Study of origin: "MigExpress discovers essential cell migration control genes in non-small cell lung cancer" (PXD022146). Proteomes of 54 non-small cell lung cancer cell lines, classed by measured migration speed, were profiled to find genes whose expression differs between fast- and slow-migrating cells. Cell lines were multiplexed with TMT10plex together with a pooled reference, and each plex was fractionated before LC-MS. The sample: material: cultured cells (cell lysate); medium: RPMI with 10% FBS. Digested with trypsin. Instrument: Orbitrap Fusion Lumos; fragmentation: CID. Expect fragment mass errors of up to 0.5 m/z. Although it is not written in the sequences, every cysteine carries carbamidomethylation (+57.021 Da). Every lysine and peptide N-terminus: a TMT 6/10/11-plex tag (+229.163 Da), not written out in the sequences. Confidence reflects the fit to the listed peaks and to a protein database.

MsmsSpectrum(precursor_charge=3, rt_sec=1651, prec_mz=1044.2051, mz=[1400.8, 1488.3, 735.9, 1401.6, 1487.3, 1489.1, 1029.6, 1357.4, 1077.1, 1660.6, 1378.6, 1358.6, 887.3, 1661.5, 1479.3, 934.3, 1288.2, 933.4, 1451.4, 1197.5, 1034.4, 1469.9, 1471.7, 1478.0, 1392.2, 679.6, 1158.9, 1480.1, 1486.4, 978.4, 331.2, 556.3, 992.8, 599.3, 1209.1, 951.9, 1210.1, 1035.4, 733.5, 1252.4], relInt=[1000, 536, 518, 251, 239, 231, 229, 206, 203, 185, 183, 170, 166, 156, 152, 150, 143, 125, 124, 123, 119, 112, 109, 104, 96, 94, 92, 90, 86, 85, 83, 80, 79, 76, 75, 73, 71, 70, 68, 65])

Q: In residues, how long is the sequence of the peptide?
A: 21 residues.

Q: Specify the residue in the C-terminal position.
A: K, lysine.

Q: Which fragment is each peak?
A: 1400.8 is y20++ | 735.9 is y8++ | 1357.4 is b10 | 1077.1 is y14++ | 1660.6 is b13 | 1378.6 is b20++ | 1358.6 is b10 iso1 | 887.3 is y11++ or b14++ | 1661.5 is b13 iso1 | 934.3 is y20+++ | 1288.2 is y18++ | 933.4 is y4 | 1197.5 is y6 | 1034.4 is y5 | 679.6 is b10++ or y7++ | 1158.9 is y15++ | 978.4 is b7 | 556.3 is b3 | 1209.1 is y16++ | 951.9 is y12++ | 1035.4 is y5 iso1 | 733.5 is y2 | 1252.4 is y17++

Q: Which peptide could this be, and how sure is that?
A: TPQASTYSYETSDLCYTAEKK, 99%

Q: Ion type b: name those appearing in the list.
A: b3, b7, b10, b13 and b20.

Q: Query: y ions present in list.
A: y2, y4, y5, y6, y8, y12, y14, y15, y16, y17, y18 and y20.

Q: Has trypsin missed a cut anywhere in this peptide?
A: Number missed: 1, directly after K20.

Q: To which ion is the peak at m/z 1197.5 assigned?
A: m/z 1197.5 is identified as y6, representing the last 6 residues (YTAEKK), charge 1+.